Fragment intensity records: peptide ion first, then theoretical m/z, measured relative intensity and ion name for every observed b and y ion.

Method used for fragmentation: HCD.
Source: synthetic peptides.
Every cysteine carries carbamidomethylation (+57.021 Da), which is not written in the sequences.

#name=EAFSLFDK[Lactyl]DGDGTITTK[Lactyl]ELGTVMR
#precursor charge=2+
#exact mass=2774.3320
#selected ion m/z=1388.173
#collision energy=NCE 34
#peak_mz	Relative intensity	annotation
175.119	70	y1
201.087	52	b2
306.159	28	y2
348.155	31	b3
405.228	28	y3
435.187	21	b4
506.276	18	y4
548.271	20	b5
563.297	100	y5
676.381	60	y6
805.424	47	y7
1005.540	39	y8
1106.587	64	y9
1207.635	93	y10
1320.719	24	y11
1478.788	73	y13
1650.837	33	y15
1765.864	21	y16
//

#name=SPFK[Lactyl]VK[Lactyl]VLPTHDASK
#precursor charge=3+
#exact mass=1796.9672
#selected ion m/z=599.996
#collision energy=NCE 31
#peak_mz	Relative intensity	annotation
147.113	13	y1
185.092	9	b2
279.138	4	y5++
305.182	7	y3
316.176	1	b5++
332.160	1	b3
378.188	17	y7++
416.234	18	b6++
420.209	5	y4
434.730	5	y8++
484.264	4	y9++
532.277	15	b4
557.268	12	y5
631.345	25	b5
658.315	10	y6
733.914	5	y12++
755.368	100	y7
807.448	2	y13++
826.438	1	b14++
831.461	23	b6
868.452	14	y8
930.529	15	b7
967.521	9	y9
1043.614	2	b8
1167.637	1	y10
1266.705	1	y11
//

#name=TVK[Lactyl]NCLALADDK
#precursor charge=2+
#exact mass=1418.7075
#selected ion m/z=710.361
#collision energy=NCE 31
#peak_mz	Relative intensity	annotation
147.113	47	y1
201.123	82	b2
262.140	97	y2
377.167	57	y3
401.239	60	b3
448.204	95	y4
515.282	10	b4
561.288	89	y5
579.795	4	b10++
632.325	100	y6
637.308	1	b11++
659.837	6	y11++
745.409	49	y7
859.434	1	b7
905.440	2	y8
1019.483	2	y9
1043.555	1	b9
1273.609	1	b11
//

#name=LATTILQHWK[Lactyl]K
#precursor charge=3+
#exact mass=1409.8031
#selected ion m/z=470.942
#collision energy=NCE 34
#peak_mz	Relative intensity	annotation
147.113	100	y1
185.128	42	b2
347.229	59	y2
456.259	20	y6++
500.308	18	b5
512.801	16	y7++
533.308	56	y3
563.324	19	y8++
613.848	11	y9++
670.367	64	y4
798.426	30	y5
911.510	77	y6
1024.594	37	y7
//

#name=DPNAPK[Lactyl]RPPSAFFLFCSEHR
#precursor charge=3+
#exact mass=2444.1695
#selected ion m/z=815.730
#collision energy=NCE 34
#peak_mz	Relative intensity	annotation
175.119	81	y1
213.087	32	b2
312.178	39	y2
327.130	72	b3
398.167	50	b4
528.253	26	y4
602.309	13	b11++
675.844	11	b12++
1060.031	100	y17++
1132.575	20	b10
1203.612	12	b11
1350.680	10	b12
1497.749	7	b13
//

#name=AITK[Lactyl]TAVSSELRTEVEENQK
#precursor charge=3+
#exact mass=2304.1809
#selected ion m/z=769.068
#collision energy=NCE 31
#peak_mz	Relative intensity	annotation
147.113	45	y1
185.128	33	b2
275.171	20	y2
286.176	12	b3
389.214	8	y3
438.209	7	y7++
518.257	13	y4
530.780	2	b10++
566.783	6	y9++
587.340	5	b5
623.325	27	y10++
647.299	4	y5
658.377	2	b6
687.847	3	y11++
715.896	3	b13++
731.363	4	y12++
746.368	8	y6
757.445	1	b7
774.879	15	y13++
780.417	4	b14++
824.413	28	y14++
844.477	1	b8
859.931	45	y15++
875.411	2	y7
910.455	100	y16++
931.509	1	b9
976.458	1	y8
1010.513	29	y17++
1061.037	39	y18++
1117.579	5	y19++
1329.737	1	b12
1461.718	2	y12
1548.750	1	y13
1718.856	1	y15
1819.903	2	y16
//

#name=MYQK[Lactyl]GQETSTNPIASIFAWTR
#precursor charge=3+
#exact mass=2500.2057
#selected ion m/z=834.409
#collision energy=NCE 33
#peak_mz	Relative intensity	annotation
175.119	61	y1
276.167	8	y2
462.246	14	y3
519.732	10	b8++
533.283	15	y4
638.346	13	y11++
680.352	84	y5
793.436	15	y6
880.468	45	y7
911.438	14	b16++
951.505	100	y8
1064.589	22	y9
1161.641	87	y10
1340.579	13	b11
//

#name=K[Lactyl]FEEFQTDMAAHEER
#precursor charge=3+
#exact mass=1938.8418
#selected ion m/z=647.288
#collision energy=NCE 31
#peak_mz	Relative intensity	annotation
175.119	100	y1
285.635	6	y4++
304.162	76	y2
321.154	5	y5++
348.192	15	b2
356.672	2	y6++
422.193	5	y7++
433.204	13	y3
441.206	4	b6++
477.234	6	b3
479.706	1	y8++
491.729	1	b7++
530.230	6	y9++
549.243	1	b8++
570.263	16	y4
594.259	4	y10++
606.277	8	b4
641.300	14	y5
667.793	2	y11++
712.337	15	y6
732.315	4	y12++
753.345	2	b5
796.836	5	y13++
843.378	14	y7
870.370	4	y14++
881.404	1	b6
958.405	11	y8
1059.452	9	y9
1097.479	2	b8
1187.511	3	y10
1299.556	1	b10
1334.579	2	y11
1463.622	1	y12
//

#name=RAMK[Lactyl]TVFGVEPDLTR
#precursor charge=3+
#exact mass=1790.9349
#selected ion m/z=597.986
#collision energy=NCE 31
#peak_mz	Relative intensity	annotation
175.119	100	y1
276.167	14	y2
330.679	7	b5++
389.251	12	y3
443.735	1	y8++
482.258	12	b8++
531.792	1	b9++
559.302	2	b4
601.330	28	y5
660.350	14	b5
730.373	14	y6
759.418	21	b6
886.463	20	y8
906.487	7	b7
963.508	22	b8
1033.531	11	y9
//

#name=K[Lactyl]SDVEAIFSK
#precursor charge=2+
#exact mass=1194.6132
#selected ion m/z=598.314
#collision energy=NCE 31
#peak_mz	Relative intensity	annotation
147.113	41	y1
234.145	69	y2
288.155	50	b2
316.150	3	b5++
351.669	1	b6++
381.213	100	y3
403.182	63	b3
494.297	27	y4
525.261	1	b9++
565.334	38	y5
631.293	9	b5
694.377	47	y6
702.330	18	b6
793.445	32	y7
815.415	9	b7
908.472	80	y8
962.483	1	b8
995.504	87	y9
1049.515	1	b9
//

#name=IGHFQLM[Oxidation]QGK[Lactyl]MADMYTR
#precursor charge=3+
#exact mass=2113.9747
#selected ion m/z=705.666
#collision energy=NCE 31
#peak_mz	Relative intensity	annotation
171.113	13	b2
175.119	93	y1
308.172	22	b3
343.152	1	y5++
348.695	7	b6++
378.671	10	y6++
439.230	27	y3
455.240	26	b4
570.270	68	y4
583.299	63	b5
685.297	37	y5
696.383	46	b6
715.850	6	b12++
756.334	100	y6
843.418	23	b7
887.375	27	y7
972.942	11	y15++
1028.498	22	b9
1228.614	9	b10
1272.571	2	y10
//

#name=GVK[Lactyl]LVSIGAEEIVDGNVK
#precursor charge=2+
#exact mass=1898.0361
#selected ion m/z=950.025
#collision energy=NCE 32
#peak_mz	Relative intensity	annotation
147.113	17	y1
246.181	3	y2
357.213	100	b3
360.224	2	y3
417.246	20	y4
470.297	25	b4
532.273	20	y5
569.366	10	b5
631.341	16	y6
744.425	1	y7
1002.510	2	y9
1073.547	14	y10
1130.569	51	y11
1243.653	4	y12
1268.710	4	b12
1330.685	30	y13
1429.753	32	y14
1542.837	2	y15
//

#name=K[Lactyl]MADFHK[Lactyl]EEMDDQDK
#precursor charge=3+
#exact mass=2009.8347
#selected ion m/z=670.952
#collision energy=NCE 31
#peak_mz	Relative intensity	annotation
147.113	39	y1
262.140	30	y2
332.164	32	b2
376.150	1	y6++
390.198	18	y3
401.681	9	b6++
403.201	15	b3
501.739	5	b7++
505.225	23	y4
518.228	13	b4
566.261	17	b8++
605.251	6	y9++
620.252	21	y5
630.782	5	b9++
665.296	6	b5
673.780	30	y10++
747.314	54	y11++
751.293	23	y6
753.816	1	b11++
802.355	20	b6
804.828	18	y12++
811.329	1	b12++
840.346	100	y13++
880.335	14	y7
905.867	42	y14++
1002.471	3	b7
1009.378	38	y8
1131.514	4	b8
1209.494	25	y9
1260.557	3	b9
1346.553	5	y10
1493.621	1	y11
1608.648	1	y12
1621.651	2	b12
//

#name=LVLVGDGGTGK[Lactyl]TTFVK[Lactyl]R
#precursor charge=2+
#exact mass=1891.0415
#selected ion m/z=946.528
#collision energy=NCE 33
#peak_mz	Relative intensity	annotation
175.119	18	y1
213.160	99	b2
326.244	46	b3
375.235	17	y2
425.312	2	b4
474.303	12	y3
621.372	12	y4
722.420	17	y5
734.376	3	y13++
823.467	31	y6
1023.583	11	y7
1080.605	36	y8
1181.652	17	y9
1238.674	16	y10
1295.695	57	y11
1410.722	23	y12
1467.744	100	y13
1566.812	25	y14
1679.896	7	y15
//